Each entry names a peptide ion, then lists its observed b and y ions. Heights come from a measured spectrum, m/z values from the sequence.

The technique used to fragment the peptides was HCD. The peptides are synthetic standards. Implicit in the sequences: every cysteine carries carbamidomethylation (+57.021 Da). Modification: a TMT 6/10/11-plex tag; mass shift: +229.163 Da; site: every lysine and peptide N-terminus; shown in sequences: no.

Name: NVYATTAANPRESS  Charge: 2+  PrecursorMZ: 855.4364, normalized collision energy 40
x 344.213 I 100 id b1+
x 443.282 I 50 id b2+
x 478.226 I 2 id y4+
x 575.278 I 26 id y5+
x 606.345 I 31 id b3+
x 677.382 I 21 id b4+
x 689.321 I 5 id y6+
x 694.878 I 4 id b11++
x 760.358 I 6 id y7+
x 778.430 I 11 id b5+
x 802.915 I 2 id b13++
x 831.396 I 7 id y8+
x 879.477 I 8 id b6+
x 950.514 I 8 id b7+
x 1021.552 I 8 id b8+
x 1033.491 I 8 id y10+
x 1104.528 I 12 id y11+
x 1135.594 I 6 id b9+
x 1267.591 I 13 id y12+
x 1366.660 I 4 id y13+

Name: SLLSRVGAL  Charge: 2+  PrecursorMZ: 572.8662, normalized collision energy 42
x 132.102 I 42 id y1+
x 203.139 I 23 id y2+
x 260.160 I 6 id y3+
x 317.202 I 49 id b1+
x 359.229 I 3 id y4+
x 393.755 I 56 id b5++
x 430.286 I 76 id b2+
x 471.800 I 12 id b7++
x 507.319 I 19 id b8++
x 515.330 I 6 id y5+
x 543.370 I 100 id b3+
x 602.362 I 24 id y6+
x 630.402 I 28 id b4+
x 715.446 I 27 id y7+
x 828.530 I 20 id y8+

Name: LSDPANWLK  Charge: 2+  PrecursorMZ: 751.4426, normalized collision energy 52
x 343.254 I 44 id b1+
x 376.276 I 36 id y1+
x 430.286 I 28 id b2+
x 489.360 I 19 id y2+
x 545.313 I 100 id b3+
x 642.366 I 6 id b4+
x 675.439 I 5 id y3+
x 713.403 I 8 id b5+
x 789.482 I 2 id y4+
x 827.446 I 7 id b6+
x 957.572 I 1 id y6+